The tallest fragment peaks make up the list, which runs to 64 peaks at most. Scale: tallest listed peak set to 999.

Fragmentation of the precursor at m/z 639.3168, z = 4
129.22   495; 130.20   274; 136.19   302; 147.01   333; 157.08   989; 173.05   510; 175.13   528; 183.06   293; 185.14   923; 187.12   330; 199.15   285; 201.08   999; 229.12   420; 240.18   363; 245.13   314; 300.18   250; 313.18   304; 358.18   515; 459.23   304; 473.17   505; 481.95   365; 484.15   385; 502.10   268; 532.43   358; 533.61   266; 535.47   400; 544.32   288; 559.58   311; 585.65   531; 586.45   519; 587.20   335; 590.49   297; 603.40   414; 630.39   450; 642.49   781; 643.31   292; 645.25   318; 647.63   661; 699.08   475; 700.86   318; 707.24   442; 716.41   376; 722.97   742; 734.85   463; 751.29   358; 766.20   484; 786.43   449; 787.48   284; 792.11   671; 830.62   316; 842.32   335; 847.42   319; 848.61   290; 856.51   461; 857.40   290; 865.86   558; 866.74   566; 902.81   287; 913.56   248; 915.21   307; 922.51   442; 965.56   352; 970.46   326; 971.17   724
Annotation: 147.01 y1; 590.49 y5; 842.32 y7; 913.56 y8; 642.49 y12++; 699.08 y13++; 792.11 y15++; 856.51 y16++; 970.46 y18++; 502.10 b5; 544.32 b10++
Best match: GSIEDIPMEDAILTGVAHDRSEAK
Probability: 99%
PTMs: none
Calculated monoisotopic mass: 2553.2381 Da
Explained intensity: 16%
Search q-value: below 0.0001
Protein match: Aspartokinase (ask, I7GFK4)
Precursor neutral mass: 2553.238 Da
Stretches of unproven order: G1-D5, P7-M8, L13-V16, H18-D19, R20-A23

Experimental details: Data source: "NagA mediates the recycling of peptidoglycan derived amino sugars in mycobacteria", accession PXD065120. Origin (species): Mycolicibacterium smegmatis. Experimental condition: material: whole cells; medium: Middlebrook 7H9; time: mid-exponential phase (OD600 0.8); genotype: wild type. Protein digestion was performed with trypsin. The data come from Orbitrap Fusion. Fragment tolerance: 0.5 m/z.